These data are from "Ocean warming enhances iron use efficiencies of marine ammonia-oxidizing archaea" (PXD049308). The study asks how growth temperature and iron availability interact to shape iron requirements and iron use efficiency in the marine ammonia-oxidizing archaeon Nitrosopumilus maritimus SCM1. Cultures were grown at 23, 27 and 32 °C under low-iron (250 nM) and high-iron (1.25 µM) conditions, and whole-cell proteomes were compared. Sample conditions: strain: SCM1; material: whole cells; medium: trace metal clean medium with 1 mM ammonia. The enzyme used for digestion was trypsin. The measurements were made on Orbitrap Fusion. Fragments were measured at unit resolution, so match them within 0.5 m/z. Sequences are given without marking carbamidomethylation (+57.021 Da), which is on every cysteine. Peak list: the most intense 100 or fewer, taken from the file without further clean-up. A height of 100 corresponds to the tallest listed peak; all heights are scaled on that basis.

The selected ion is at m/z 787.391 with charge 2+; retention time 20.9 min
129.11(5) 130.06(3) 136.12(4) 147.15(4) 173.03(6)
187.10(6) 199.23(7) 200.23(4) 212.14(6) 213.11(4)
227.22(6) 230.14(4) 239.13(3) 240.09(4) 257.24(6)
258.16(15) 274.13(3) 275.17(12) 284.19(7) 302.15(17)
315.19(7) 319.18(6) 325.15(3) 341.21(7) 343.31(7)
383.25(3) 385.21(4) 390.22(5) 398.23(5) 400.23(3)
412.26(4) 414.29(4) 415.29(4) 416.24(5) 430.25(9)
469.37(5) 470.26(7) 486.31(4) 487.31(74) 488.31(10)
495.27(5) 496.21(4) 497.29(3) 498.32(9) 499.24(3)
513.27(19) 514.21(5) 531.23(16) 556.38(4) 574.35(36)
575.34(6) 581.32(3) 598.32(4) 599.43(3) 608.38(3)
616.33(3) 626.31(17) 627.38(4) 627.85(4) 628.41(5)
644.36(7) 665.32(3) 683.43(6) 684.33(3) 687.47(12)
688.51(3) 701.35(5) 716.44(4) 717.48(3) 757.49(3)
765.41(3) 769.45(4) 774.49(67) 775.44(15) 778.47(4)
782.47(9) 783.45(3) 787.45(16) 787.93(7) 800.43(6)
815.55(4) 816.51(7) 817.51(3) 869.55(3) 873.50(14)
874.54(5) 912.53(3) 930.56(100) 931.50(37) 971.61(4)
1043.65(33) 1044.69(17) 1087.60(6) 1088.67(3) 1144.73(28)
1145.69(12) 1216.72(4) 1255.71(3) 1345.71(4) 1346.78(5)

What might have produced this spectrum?
DGEQTLGVSLSPDQK - 99%

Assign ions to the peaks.
y1+ (147.15); b2+ (173.03); y2-H2O+ (257.24); y2-NH3+ (258.16); a3+ (274.13); y2+ (275.17); b3-H2O+ (284.19); b3+ (302.15); y3+ (390.22); b4-H2O+ (412.26); b4+ (430.25); y4-H2O+ (469.37); y4-NH3+ (470.26); y4+ (487.31); y4+ M+1 (488.31); b5-H2O+ (513.27); b5+ (531.23); y5-H2O+ (556.38); y5+ (574.35); y5+ M+1 (575.34); a6+ (616.33); b6-H2O+ (626.31); b6+ (644.36); b7-H2O+ (683.43); y6+ (687.47); y6+ M+1 (688.51); b7+ (701.35); y7-NH3+ (757.49); y7+ (774.49); y7+ M+1 (775.44); b8-H2O+ (782.47); b8+ (800.43); b9-H2O+ (869.55); y8+ (873.50); y8+ M+1 (874.54); y9-H2O+ (912.53); y9+ (930.56); y9+ M+1 (931.50); y10+ (1043.65); y10+ M+1 (1044.69); b11+ (1087.60); b11+ M+1 (1088.67); y11+ (1144.73); y11+ M+1 (1145.69); y12-NH3+ (1255.71)

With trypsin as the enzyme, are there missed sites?
None were missed.

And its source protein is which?
2-isopropylmalate synthase (Nmar_1070, A9A4I8), residues 13 to 27.